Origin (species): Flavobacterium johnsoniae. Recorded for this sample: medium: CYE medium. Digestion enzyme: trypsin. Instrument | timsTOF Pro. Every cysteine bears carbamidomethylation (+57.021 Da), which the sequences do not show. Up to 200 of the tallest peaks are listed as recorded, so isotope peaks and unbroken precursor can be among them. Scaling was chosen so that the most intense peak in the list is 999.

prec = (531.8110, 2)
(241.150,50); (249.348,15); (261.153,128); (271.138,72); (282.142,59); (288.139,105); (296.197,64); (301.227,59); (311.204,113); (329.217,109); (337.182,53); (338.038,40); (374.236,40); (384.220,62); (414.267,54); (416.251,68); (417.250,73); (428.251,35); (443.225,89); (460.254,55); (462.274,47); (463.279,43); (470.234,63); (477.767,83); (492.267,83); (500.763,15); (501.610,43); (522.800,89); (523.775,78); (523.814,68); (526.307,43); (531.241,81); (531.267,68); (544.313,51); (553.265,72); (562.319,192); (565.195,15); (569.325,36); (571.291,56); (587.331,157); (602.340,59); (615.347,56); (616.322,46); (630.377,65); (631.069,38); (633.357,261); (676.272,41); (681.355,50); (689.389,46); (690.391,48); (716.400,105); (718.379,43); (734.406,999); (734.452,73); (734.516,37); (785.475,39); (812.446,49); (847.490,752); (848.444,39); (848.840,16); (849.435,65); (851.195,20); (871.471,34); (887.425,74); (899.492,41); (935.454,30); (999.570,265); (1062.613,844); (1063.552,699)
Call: SKITATSLNK
Match confidence: 0.99
Alternatives: none in contention
Molecular formula: C45H83N13O16
Calculated monoisotopic mass: 1061.6081 Da
Error: -0.6 ppm
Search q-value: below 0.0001
Precursor neutral mass: 1061.607 Da
Annotation: y2 = 261.153; a3 = 301.227; b3-H2O = 311.204; b3 = 329.217; y3 = 374.236; parent-H2O 2+ = 522.800; y5-H2O = 544.313; y5 = 562.319; b6 = 602.340; y6-H2O = 615.347; y6-NH3 = 616.322; y6 = 633.357; b7 = 689.389; y7-H2O = 716.400; y7 = 734.406; y8 = 847.490; b9-NH3 = 899.492; parent = 1062.613